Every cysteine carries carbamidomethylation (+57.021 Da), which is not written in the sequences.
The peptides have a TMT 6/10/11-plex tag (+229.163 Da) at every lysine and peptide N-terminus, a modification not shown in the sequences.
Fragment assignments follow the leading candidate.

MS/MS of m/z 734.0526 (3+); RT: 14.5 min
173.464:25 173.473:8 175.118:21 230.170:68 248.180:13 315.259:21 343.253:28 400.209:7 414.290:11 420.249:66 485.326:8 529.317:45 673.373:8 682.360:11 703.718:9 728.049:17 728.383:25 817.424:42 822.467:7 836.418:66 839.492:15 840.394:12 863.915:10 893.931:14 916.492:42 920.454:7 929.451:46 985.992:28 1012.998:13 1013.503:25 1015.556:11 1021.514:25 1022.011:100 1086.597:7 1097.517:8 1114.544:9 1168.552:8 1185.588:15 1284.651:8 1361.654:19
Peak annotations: no ion series assigned
Plausible peptides: unknown

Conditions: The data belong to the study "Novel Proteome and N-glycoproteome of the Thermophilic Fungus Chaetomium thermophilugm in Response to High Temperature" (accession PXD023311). Material from Thermochaetoides thermophila was analysed. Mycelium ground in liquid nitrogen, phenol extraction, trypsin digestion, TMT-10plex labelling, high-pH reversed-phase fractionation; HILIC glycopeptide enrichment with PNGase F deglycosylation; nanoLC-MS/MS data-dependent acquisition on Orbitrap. Recorded for this sample: strain: CGMCC 3.17990; material: mycelium; medium: CCM medium; time: 3 days growth; temperature: 30, 50 and 55 °C mixed in one TMT set; fraction: 3. Proteolytic enzyme: trypsin. Recorded with HCD fragmentation (instrument: Q Exactive Plus).